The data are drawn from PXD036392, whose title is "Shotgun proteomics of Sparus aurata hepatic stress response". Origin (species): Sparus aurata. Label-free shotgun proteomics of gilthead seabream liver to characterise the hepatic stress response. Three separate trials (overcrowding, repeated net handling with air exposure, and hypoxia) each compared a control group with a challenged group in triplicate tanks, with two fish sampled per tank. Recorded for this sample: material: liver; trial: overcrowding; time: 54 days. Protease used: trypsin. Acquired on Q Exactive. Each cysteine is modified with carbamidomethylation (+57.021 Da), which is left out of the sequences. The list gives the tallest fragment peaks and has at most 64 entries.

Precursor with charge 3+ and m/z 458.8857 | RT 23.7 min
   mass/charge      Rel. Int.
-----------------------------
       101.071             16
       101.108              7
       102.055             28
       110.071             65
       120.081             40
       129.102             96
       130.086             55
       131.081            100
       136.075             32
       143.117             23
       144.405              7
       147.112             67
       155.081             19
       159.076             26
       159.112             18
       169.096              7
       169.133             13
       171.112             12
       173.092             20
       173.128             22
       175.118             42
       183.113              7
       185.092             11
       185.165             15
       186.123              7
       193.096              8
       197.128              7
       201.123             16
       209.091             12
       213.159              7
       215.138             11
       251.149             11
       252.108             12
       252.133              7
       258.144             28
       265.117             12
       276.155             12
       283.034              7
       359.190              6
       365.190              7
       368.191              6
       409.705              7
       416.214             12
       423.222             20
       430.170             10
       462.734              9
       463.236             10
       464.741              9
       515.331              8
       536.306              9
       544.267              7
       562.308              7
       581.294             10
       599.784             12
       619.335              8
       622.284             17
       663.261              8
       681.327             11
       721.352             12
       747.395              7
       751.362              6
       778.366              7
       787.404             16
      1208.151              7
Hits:
#1 SAEYHNHIFEK, probability 0.99
Calculated monoisotopic mass: 1373.6364 Da; Mass error: -0.8 ppm; Backbone bonds with an ion: 8 of 10; Protein: 14 kDa phosphohistidine phosphatase (si:dkey-51e6.1, A0A671VGF9); Residues: 68-78; Species: Sparus aurata; Measured neutral mass: 1373.635 Da
Peak assignments: 147.112: y1, 276.155: y2, 423.222: y3, 536.306: y4, 787.404: y6, 462.734: y7++, 544.267: y8++, 159.076: b2, 129.102: y1-H2O, 130.086: y1-NH3, 258.144: y2-H2O, 599.784: y9-H2O++, 131.081: a2, 251.149: int HI, 252.108: int HN, 365.190: int NHI, 430.170: int EYH, 101.108: immonium K, 102.055: immonium E, 110.071: immonium H, 120.081: immonium F, 136.075: immonium Y, 463.236: y7++ iso1